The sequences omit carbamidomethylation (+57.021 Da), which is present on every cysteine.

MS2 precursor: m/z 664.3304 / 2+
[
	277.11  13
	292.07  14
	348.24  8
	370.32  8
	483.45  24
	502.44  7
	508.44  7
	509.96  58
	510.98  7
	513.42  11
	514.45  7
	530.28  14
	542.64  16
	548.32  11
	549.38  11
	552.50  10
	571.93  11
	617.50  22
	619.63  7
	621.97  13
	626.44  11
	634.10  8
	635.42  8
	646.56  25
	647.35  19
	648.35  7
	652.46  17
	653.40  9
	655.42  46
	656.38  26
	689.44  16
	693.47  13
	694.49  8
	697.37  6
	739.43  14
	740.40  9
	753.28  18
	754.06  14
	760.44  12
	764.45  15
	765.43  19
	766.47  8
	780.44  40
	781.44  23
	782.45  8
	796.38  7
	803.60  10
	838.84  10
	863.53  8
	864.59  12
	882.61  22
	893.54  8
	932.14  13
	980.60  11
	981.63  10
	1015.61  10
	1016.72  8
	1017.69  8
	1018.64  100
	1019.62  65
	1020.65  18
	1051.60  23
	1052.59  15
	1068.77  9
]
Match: FEASIYDVQQK, very high
Chemical formula: C60H90N14O20
Calculated mass: 1326.6456 Da
Intensity explained: 23%
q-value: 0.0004
Neutral mass: 1326.646 Da
Annotation:
502.44	y4
617.50	y5
780.44	y6
893.54	y7
980.60	y8
1051.60	y9
277.11	b2
348.24	b3
548.32	b5
530.28	b5-H2O
655.42	precursor-H2O²⁺
781.44	y6 M+1
1052.59	y9 M+1

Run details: Origin (species): Chlamydomonas reinhardtii. Sample details: run type: fraction series; strain: UTEX 2337 (cell wall-less); material: whole cells; extract: nuclear extract (CelLytic PN kit); method: size exclusion fractionation (BioSep-SEC-s4000), Orbitrap Fusion; fraction: 27. enzyme=trypsin. Fragment m/z values are accurate only to about 0.5.